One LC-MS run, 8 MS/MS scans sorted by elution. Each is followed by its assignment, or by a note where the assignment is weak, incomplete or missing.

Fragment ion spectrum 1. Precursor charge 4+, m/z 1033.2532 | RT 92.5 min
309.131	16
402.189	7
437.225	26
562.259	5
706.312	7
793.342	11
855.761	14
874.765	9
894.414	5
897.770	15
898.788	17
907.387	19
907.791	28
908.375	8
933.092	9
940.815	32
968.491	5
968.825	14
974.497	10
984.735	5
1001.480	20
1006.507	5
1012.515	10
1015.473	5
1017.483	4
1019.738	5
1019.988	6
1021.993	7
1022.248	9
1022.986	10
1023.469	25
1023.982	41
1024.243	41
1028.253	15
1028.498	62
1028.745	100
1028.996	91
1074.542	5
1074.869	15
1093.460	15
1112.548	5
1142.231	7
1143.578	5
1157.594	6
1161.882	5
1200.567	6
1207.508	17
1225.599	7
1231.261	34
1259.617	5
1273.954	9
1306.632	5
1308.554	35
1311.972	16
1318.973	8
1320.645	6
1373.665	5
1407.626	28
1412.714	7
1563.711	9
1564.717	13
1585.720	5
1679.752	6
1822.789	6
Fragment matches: 562.259 y5, 706.312 y7 +GS, 793.342 y8 +S, 907.387 y9 +N, 1093.460 y10 +W, 1207.508 y11 +N, 1308.554 y12 +T, 1407.626 y13 +V, 1563.711 y15 +GV, 894.414 y25^3, 1231.261 y35^3, 1273.954 y36^3 +K, 1311.972 y37^3 +N, 309.131 b3 +GHN, 437.225 b4 +K, 855.761 b24^3, 874.765 b25^3 +G, 907.791 b26^3 +V, 940.815 b27^3 +V, 974.497 b28^3 +T, 1012.515 b29^3 +N, 1074.542 b30^3 +W, 1112.548 b31^3 +N, 1028.253 p-H2O^4, 1028.498 p-NH3^4, 1028.745 p-NH3^4+i, 1028.996 p-NH3^4+2i, 1074.869 b30^3+i, 1564.717 y15+i
Likeliest peptide: GHNKPITVLGLSDDRSTIYTGSHDGVVTNWNSGSGTNDR picked at isotope +2 [high]

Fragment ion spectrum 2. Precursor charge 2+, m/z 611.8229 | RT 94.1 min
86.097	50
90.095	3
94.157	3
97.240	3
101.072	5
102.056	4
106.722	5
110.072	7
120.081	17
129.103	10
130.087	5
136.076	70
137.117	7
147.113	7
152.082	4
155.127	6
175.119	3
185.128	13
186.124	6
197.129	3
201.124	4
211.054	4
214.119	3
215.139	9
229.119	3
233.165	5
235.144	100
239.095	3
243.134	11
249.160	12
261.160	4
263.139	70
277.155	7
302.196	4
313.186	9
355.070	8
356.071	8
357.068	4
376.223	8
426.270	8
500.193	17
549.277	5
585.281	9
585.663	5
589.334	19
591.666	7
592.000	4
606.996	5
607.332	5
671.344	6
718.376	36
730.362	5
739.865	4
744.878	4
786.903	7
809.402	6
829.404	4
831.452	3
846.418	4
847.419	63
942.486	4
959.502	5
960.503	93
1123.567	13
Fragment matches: 185.128 y1 +R(+10), 313.186 y2 +Q, 426.270 y3 +L, 589.334 y4 +Y, 718.376 y5 +E, 847.419 y6 +E, 960.503 y7 +L, 1123.567 y8 +Y, 263.139 b2 +VY, 376.223 b3 +L, 829.404 y6-H2O, 942.486 y7-H2O, 235.144 a2, 215.139 LE-CO internal, 243.134 LE internal, 249.160 YL-CO internal, 277.155 YL internal, 86.097 imm(L/I), 101.072 imm(Q), 102.056 imm(E), 136.076 imm(Y)
Likeliest peptide: VYLEEYLQR(+10) [very high]

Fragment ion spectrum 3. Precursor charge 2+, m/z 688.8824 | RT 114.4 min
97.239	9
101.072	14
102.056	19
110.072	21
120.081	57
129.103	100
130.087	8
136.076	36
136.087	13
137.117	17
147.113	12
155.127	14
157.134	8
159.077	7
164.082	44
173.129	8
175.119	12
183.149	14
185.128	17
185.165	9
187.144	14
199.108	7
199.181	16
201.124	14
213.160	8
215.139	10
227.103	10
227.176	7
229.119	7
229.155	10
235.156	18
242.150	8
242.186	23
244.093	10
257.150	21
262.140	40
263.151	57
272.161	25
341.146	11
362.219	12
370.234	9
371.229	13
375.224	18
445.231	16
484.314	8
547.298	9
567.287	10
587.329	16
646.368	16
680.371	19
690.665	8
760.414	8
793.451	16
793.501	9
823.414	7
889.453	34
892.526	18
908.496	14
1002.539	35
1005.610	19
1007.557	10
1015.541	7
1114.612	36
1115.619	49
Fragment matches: 262.140 y2 +KD, 375.224 y3 +L, 1015.541 y9, 1114.612 y10 +V, 164.082 b1 +(+26)-H, 263.151 b2 +V, 362.219 b3 +V, 547.298 b5 +NA, 646.368 b6 +V, 760.414 b7 +N, 889.453 b8 +E, 445.231 b8^2, 1002.539 b9 +I, 1115.619 b10 +L, 136.087 a1, 235.156 a2, 680.371 p-NH3^2, 484.314 EILK internal, 102.056 imm(E), 110.072 imm(H)
Likeliest peptide: (+26)-HVVNAVNEILKD [moderate]

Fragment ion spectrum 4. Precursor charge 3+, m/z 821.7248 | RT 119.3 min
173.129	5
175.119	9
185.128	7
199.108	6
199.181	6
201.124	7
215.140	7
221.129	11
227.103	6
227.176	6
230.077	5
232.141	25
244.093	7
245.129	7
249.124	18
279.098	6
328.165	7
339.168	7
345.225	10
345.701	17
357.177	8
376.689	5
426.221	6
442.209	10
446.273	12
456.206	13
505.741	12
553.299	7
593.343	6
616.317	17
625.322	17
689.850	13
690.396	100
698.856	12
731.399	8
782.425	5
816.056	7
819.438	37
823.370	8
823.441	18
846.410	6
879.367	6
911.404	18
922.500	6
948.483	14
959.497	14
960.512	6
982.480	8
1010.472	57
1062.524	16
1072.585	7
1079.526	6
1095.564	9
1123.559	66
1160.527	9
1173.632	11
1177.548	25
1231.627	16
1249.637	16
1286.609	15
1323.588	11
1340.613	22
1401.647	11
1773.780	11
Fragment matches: 175.119 y1 +R, 232.141 y2 +G, 345.225 y3 +I, 446.273 y4 +T, 593.343 y5 +F, 690.396 y6 +P, 345.701 y6^2, 819.438 y7 +E, 948.483 y8 +E, 1062.524 y9 +N, 1177.548 y10 +D, 1340.613 y11 +Y, 911.404 b7, 456.206 b7^2, 1010.472 b8 +V, 505.741 b8^2, 1123.559 b9 +I, 1401.647 b11 +YD, 1773.780 b14 +NEE, 1160.527 y10-NH3, 1323.588 y11-NH3, 982.480 a8, 1095.564 a9, 816.056 p-NH3^3, 199.108 EP-CO internal, 215.140 TI internal, 221.129 FT-CO internal, 227.103 EP internal, 230.077 DN internal, 244.093 NE internal, 245.129 PF internal, 249.124 FT internal, 279.098 YD internal
Likeliest peptide: (+26)-TSRPNTC(nem)VIYDNEEPFTIGR [low]

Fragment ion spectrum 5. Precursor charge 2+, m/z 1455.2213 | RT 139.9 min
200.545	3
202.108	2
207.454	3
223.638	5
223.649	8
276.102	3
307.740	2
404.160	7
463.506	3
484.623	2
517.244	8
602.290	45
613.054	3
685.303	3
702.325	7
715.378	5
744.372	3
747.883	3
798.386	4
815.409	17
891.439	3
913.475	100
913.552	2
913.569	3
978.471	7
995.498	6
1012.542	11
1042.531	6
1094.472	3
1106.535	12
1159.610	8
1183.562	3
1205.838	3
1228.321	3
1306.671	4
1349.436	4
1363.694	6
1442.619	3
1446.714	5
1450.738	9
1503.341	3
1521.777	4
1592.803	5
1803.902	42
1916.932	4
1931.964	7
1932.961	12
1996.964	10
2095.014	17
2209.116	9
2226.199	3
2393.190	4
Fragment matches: 602.290 y5, 715.378 y6 +L, 913.475 y8 +PT, 1012.542 y9 +V, 1159.610 y10 +F, 1306.671 y11 +F, 1363.694 y12 +G, 1450.738 y13 +S, 1521.777 y14 +A, 1592.803 y15 +A, 1803.902 y17 +PN, 1931.964 y18 +Q, 2095.014 y19 +Y, 2393.190 y22 +GQI, 276.102 b2 +M(ox)Q, 404.160 b3 +Q, 517.244 b4 +L, 702.325 b6 +GQ, 815.409 b7 +I, 978.471 b8 +Y, 1106.535 b9 +Q, 1996.964 b18, 685.303 b6-NH3, 798.386 b7-NH3, 1042.531 b9-CH4SO, 1932.961 b18-CH4SO, 1446.714 p-NH3^2
Likeliest peptide: M(ox)QQLGQIYQPNAASGFFVPTLPSNQ(deam)R [moderate]; alternatively M(ox)QQLGQIYQPNAASGFFVPTLPSN(deam)QR [very low]
The site of the modification is ambiguous.

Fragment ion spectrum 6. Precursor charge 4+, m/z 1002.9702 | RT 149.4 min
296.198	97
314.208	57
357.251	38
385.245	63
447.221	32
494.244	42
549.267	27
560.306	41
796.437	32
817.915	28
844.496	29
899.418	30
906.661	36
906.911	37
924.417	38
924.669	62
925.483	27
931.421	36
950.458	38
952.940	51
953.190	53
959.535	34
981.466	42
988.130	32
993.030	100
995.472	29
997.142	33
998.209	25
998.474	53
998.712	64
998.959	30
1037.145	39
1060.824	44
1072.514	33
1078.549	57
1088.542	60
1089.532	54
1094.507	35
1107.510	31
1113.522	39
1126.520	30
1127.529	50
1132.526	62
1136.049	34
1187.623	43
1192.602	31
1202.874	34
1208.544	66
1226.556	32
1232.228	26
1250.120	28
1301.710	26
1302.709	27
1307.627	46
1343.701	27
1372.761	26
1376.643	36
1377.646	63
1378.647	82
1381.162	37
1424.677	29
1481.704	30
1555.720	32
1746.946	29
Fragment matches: 447.221 y4, 560.306 y5 +L, 796.437 y7 +HV, 925.483 y8 +E, 1088.542 y9 +Y, 1187.623 y10 +V, 1343.701 y12 +GV, 817.915 y15^2 +GYA, 1136.049 y20^2, 1192.602 y21^2 +L, 1250.120 y22^2 +D, 1307.627 y23^2 +D, 1381.162 y24^2 +F, 1424.677 y25^2 +S, 1481.704 y26^2 +N, 988.130 y26^3, 1037.145 y27^3 +M(ox), 1060.824 y28^3 +A, 1094.507 y29^3 +T, 1113.522 y30^3 +G, 1132.526 y31^3 +G, 1208.544 y32^3 +C(nem), 1232.228 y33^3 +A, 924.417 y33^4, 314.208 b3 +LSL, 385.245 b4 +A, 296.198 b3-H2O, 357.251 a4, 998.209 p-H2O^4, 998.474 p-NH3^4, 924.669 y33^4+i
Likeliest peptide: LSLAC(nem)GGTAM(ox)NSFDDLQEEHLGYAGVVYEHVLGENK picked at isotope +1 [very high]

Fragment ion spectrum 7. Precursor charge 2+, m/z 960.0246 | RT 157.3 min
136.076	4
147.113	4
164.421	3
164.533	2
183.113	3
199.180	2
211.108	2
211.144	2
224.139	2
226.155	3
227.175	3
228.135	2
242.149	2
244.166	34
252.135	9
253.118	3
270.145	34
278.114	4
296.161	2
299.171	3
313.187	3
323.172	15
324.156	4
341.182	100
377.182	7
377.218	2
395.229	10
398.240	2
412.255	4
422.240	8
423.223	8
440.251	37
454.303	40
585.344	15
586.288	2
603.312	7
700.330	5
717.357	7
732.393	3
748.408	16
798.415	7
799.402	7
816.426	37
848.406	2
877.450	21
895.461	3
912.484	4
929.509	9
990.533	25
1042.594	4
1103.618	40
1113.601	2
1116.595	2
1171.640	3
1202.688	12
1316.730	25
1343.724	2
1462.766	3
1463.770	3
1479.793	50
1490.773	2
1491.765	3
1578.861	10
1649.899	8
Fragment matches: none made
Likeliest peptide: unidentified

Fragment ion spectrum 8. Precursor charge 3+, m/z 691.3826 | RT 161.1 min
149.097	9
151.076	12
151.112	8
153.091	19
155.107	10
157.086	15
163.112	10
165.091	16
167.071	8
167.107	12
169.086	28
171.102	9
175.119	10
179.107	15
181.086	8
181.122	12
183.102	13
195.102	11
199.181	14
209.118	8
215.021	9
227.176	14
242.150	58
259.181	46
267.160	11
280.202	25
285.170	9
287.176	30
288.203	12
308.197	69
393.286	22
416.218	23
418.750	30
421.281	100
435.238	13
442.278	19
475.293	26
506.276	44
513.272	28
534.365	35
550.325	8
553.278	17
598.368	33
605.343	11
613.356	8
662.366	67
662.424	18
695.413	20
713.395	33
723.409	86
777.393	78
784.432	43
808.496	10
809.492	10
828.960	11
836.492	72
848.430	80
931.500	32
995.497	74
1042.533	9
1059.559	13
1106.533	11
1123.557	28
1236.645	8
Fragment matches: 175.119 y1 +R, 288.203 y2 +L, 435.238 y3 +M(ox), 506.276 y4 +A, 605.343 y5 +V, 662.366 y6 +G, 777.393 y7 +D, 848.430 y8 +A, 995.497 y9 +F, 1123.557 y10 +Q, 1236.645 y11 +L, 828.960 y15^2, 287.176 b2 +(+26)-FL, 416.218 b3 +E, 513.272 b4 +P, 723.409 b6 +PL, 836.492 b7 +I, 442.278 y4-CH4SO, 598.368 y6-CH4SO, 713.395 y7-CH4SO, 784.432 y8-CH4SO, 931.500 y9-CH4SO, 1059.559 y10-CH4SO, 1106.533 y10-NH3, 553.278 y10-H2O^2, 259.181 a2, 695.413 a6, 808.496 a7, 199.181 LI-CO internal, 227.176 LI internal, 242.150 LQ internal, 308.197 PPL internal, 421.281 PPLI internal, 534.365 PPLIL internal, 662.424 PPLILQ internal
Likeliest peptide: (+26)-FLEPPLILQFADGVAM(ox)LR [moderate]

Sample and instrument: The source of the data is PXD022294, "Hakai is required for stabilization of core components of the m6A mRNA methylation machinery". Origin (species): Drosophila melanogaster. Cleaved with trypsin. Precursors were fragmented using HCD; instrument: Q Exactive Plus.